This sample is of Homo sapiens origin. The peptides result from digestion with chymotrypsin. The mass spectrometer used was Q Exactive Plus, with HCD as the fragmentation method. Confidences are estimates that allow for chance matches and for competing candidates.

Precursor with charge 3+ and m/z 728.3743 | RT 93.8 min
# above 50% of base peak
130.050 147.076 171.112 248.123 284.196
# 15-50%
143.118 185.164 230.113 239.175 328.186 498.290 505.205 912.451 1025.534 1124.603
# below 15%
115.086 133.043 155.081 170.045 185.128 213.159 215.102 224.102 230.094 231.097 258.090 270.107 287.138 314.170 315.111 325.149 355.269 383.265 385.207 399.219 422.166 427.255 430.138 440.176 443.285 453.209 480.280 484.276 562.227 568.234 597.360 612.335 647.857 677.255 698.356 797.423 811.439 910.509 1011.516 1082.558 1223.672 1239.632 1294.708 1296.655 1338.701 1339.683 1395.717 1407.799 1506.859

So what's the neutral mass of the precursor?
2182.101 Da, found by subtracting 1.00728 from the m/z and multiplying the difference by 3.

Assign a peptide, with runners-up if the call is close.
VAIVDVIDQNRALVDGPC[+57.0215]TQ
Confidence: 99%
Alternative assignments: nothing close

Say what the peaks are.
130.050 [y1-NH3], 133.043 [C(cam) immonium], 143.118 [a2], 147.076 [y1], 155.081 [int(GP)], 171.112 [b2], 185.128 [int(AI)], 185.164 [int(IV-CO)], 213.159 [int(IV)], 215.102 [int(VD)], 230.094 [int(PC[+57.0215]-CO)], 230.113 [y2-H2O], 231.097 [y2-NH3], 248.123 [y2], 258.090 [int(PC[+57.0215])], 270.107 [int(DGP)], 284.196 [b3], 314.170 [int(VDV)], 315.111 [int(GPC[+57.0215])], 328.186 [int(IVD)], 355.269 [a4], 383.265 [b4], 385.207 [int(LVDG)], 427.255 [int(IVDV)], 430.138 [int(DGPC[+57.0215])], 480.280 [b5-H2O], 498.290 [b5], 505.205 [y4], 562.227 [y5], 597.360 [b6], 612.335 [b11²⁺], 647.857 [b12²⁺], 677.255 [y6], 811.439 [b15²⁺], 1223.672 [b11], 1294.708 [b12], 1407.799 [b13], 1506.859 [b14]

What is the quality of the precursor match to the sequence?
Computed m/z 728.3757, giving -1.9 ppm error.

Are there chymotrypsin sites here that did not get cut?
The count is 1, after L13.

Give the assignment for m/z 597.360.
Peak at m/z 597.360, assigned b6: the first 6 residues (VAIVDV), charge 1+.